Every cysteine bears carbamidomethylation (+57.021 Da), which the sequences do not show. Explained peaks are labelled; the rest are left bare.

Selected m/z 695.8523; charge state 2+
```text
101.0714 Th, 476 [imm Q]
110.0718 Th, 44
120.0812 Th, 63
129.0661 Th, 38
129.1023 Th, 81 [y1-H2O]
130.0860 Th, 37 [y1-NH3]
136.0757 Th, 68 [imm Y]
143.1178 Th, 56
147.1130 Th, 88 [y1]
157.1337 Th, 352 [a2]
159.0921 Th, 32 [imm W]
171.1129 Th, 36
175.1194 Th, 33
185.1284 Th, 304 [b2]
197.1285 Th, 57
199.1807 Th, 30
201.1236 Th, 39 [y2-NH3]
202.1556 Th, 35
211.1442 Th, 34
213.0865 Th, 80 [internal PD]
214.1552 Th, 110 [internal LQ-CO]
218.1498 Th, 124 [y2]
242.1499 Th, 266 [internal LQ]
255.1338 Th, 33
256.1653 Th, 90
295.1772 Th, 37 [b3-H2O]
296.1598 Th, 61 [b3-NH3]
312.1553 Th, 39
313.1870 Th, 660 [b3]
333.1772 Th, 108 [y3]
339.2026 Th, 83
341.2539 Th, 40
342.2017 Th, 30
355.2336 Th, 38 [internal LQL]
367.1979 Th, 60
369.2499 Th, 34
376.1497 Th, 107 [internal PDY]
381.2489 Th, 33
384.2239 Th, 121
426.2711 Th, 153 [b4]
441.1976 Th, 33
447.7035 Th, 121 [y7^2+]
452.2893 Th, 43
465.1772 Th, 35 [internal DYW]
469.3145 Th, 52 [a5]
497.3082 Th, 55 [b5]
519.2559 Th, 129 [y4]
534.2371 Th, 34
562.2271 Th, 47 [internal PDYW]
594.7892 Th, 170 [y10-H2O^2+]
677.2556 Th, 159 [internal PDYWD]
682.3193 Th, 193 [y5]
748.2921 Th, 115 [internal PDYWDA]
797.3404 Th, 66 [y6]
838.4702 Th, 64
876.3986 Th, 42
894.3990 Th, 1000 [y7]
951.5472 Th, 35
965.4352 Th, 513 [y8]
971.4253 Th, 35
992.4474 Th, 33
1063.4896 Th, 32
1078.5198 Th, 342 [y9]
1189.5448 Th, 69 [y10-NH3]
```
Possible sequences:
#1 ALQLAPDYWDAK 99%
PTMs: none | Molecular formula: C65H95N15O19 | Theoretical neutral mass: 1389.6929 Da | Error: -2.0 ppm | Share of listed intensity explained: 82% | Backbone bonds with an ion: 10 of 11 | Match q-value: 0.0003 | Neutral mass: 1389.690 Da | Residues the ladder does not order: A1-L2

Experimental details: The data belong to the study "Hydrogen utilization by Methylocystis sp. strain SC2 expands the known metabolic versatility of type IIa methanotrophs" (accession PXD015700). Sample source (organism): Methylocystis hydrogenophila. Sample details: strain: SC2; material: cells. The enzyme used for digestion was trypsin. The measurements were made on Q Exactive.